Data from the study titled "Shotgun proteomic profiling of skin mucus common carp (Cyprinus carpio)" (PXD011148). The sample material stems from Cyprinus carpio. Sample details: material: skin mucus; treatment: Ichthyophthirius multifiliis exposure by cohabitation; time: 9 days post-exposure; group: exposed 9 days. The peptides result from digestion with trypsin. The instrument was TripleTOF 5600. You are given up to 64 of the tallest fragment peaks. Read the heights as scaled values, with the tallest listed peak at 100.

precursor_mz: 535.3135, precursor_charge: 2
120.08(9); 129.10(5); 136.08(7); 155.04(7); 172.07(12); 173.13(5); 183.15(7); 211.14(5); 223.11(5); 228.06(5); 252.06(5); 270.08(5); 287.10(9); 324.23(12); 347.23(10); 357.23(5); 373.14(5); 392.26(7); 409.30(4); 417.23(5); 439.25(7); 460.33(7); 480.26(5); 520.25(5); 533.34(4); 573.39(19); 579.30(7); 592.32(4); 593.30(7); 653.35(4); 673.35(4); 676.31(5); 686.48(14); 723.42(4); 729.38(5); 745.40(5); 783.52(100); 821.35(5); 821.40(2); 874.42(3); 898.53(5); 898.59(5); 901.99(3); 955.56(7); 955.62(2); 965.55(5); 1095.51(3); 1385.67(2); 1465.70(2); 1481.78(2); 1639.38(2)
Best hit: NGDPILISLK - 0.99
PTMs: none
Matched intensity: 55%
Cleavages seen: 5 of 9
Stretches of unproven order: N1-G2, S8-K10
Labelled peaks: 129.10: y1-H2O+, 155.04: b2-NH3+, 172.07: b2+, 270.08: b3-NH3+, 287.10: b3+, 324.23: PIL internal, 347.23: y3+, 439.25: DPIL internal, 573.39: y5+, 592.32: b6-H2O+, 593.30: b6-NH3+, 686.48: y6+, 723.42: b7+, 783.52: y7+